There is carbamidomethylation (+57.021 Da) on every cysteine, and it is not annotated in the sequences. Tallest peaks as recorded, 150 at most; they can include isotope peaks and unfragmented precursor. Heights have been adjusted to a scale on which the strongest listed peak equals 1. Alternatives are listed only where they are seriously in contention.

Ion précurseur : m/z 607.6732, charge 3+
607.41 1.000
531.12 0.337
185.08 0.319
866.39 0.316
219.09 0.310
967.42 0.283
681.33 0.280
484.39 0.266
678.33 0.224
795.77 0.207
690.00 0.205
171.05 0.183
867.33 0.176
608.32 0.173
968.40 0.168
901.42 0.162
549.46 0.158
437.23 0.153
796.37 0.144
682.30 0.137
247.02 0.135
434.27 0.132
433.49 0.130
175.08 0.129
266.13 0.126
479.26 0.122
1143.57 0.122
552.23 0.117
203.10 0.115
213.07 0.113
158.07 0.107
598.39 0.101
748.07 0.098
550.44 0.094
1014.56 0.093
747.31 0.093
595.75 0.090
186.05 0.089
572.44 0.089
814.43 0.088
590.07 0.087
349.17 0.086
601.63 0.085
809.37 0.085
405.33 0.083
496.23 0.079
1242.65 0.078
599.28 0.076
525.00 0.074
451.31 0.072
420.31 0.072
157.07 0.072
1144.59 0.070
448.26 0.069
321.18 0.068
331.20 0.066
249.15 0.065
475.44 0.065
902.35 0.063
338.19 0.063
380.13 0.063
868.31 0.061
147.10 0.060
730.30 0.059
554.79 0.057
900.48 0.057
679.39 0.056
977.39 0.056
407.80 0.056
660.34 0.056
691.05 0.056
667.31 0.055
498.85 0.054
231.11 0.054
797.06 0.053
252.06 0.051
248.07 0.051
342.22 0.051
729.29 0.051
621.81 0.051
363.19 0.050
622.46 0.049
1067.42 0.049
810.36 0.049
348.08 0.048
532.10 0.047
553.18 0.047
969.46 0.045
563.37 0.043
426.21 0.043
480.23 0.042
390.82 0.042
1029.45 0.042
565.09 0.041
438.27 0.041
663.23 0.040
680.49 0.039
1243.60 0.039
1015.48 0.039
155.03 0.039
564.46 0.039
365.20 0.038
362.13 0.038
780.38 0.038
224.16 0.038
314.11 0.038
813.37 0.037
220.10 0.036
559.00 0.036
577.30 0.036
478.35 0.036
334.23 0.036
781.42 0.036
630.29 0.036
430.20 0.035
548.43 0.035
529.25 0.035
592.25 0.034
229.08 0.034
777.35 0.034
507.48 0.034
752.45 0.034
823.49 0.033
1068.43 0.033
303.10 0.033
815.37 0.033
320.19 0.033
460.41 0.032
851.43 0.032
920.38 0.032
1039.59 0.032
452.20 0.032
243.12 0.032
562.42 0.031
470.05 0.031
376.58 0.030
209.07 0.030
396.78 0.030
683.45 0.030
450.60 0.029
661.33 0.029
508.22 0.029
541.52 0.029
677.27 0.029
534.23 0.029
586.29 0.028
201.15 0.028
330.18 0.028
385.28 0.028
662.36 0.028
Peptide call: ETPDK[Label:13C(6)15N(2)]VELSK[Label:13C(6)15N(2)]EEVK[Label:13C(6)15N(2)]R[Label:13C(6)15N(4)] (confidence 0.99)
Monoisotopic mass: 1819.9981 Da | Error: -0.2 ppm | Cleavages seen: 10 of 14
Fragment matches: 531.12 is y13+++; 185.08 is y1; 678.33 is y5 or b6; 795.77 is y13++; 690.00 is y11++; 901.42 is y7; 549.46 is y4; 1143.57 is y9 or b10; 203.10 is a2; 213.07 is b2-H2O; 1014.56 is y8; 572.44 is y9++ or b10++; 814.43 is y6; 1242.65 is y10; 451.31 is y7++; 420.31 is y3; 321.18 is y2; 902.35 is y7 M+1; 231.11 is b2; 621.81 is y10++; 1243.60 is y10 M+1; 1015.48 is y8 M+1; 815.37 is y6 M+1; 920.38 is b8

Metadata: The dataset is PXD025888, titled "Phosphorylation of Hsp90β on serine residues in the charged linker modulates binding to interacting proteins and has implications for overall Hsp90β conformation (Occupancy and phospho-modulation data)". Species sampled: Homo sapiens. Spectra from Orbitrap Fusion. Low-resolution MS/MS; allow 0.5 m/z on fragment masses.